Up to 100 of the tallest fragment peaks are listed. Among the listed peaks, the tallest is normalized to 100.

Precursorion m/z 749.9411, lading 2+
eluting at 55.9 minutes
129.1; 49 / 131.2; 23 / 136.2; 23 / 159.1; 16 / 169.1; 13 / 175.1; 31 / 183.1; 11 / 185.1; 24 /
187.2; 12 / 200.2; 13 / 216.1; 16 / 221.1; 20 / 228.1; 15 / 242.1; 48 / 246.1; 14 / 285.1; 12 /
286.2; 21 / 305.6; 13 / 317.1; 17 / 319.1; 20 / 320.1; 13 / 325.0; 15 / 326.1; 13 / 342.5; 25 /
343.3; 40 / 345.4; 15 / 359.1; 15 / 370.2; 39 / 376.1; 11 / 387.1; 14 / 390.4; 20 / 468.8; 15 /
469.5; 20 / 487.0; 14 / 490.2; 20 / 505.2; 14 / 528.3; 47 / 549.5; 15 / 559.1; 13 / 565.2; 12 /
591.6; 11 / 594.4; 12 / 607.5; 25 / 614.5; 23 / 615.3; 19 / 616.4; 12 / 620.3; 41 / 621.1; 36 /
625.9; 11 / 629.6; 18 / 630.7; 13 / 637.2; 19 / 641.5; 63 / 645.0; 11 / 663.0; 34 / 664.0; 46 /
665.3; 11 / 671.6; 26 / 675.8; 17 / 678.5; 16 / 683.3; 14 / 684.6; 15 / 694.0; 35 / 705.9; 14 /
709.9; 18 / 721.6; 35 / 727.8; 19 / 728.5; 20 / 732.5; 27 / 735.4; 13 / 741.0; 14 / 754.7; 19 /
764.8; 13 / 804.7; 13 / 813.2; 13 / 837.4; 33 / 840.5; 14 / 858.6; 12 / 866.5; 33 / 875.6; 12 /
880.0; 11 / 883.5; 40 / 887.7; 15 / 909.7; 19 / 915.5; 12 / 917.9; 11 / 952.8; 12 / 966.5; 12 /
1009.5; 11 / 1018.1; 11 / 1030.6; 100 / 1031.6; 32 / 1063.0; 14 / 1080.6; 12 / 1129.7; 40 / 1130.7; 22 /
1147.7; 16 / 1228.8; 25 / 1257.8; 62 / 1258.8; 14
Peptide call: LQQVFEIIGKPAR 50% / LQQVFELIGKPAR 50%
What each peak is (best match):
175.1,y1 +R
246.1,y2 +A
343.3,y3 +P
528.3,y5 +GK
641.5,y6 +I
883.5,y8 +EI
1030.6,y9 +F
1129.7,y10 +V
1257.8,y11 +Q
629.6,y11++
242.1,b2 +LQ
370.2,b3 +Q
616.4,b5 +VF
663.0,b12++
840.5,b7-H2O
741.0,p-H2O++
1031.6,y9 iso1
1130.7,y10 iso1
1258.8,y11 iso1

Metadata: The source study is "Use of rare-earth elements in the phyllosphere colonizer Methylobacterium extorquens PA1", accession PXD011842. Sample from Methylorubrum extorquens PA1. Recorded for this sample: strain: PA1; material: bacterial cells. Protein cleavage by trypsin. Mass spectrometer Orbitrap Fusion, fragmentation HCD. The fragment scans are low resolution (about ±0.5 m/z).